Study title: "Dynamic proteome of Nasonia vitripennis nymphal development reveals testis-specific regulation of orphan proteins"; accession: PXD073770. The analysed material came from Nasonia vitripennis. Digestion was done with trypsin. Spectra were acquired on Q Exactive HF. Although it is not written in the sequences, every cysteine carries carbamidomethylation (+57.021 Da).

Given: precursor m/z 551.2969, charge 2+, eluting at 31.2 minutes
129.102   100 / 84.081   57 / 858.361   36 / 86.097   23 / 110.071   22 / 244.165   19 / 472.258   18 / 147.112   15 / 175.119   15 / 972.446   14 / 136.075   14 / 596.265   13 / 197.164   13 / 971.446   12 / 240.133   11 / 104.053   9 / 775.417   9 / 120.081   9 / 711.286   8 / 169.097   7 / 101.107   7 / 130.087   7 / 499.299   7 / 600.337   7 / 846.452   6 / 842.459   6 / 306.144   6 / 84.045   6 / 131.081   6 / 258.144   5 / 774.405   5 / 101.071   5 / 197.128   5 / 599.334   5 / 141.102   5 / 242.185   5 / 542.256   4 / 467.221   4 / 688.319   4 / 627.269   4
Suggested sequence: SAPAALSVEEK (90%)
Mods: none; Formula: C47H80N12O18; Theoretical neutral mass: 1100.5714 Da; Error: +7.2 ppm; Intensity explained: 49%; Backbone bonds with an ion: 4 of 10; From protein: Uncharacterized protein (100118818, A0A7M7G3J6); Precursor neutral mass: 1100.579 Da; Order not fixed by the main ion series: S1-A2, A5-E10
Fragment annotation: imm E-H2O = 84.045; imm K-NH3 = 84.081; imm L/I = 86.097; imm K = 101.107; y1-H2O = 129.102; y1-NH3 = 130.087; a2 = 131.081; y1 = 147.112; y2-H2O = 258.144; y9++ = 472.258; y7 = 775.417; y8 = 846.452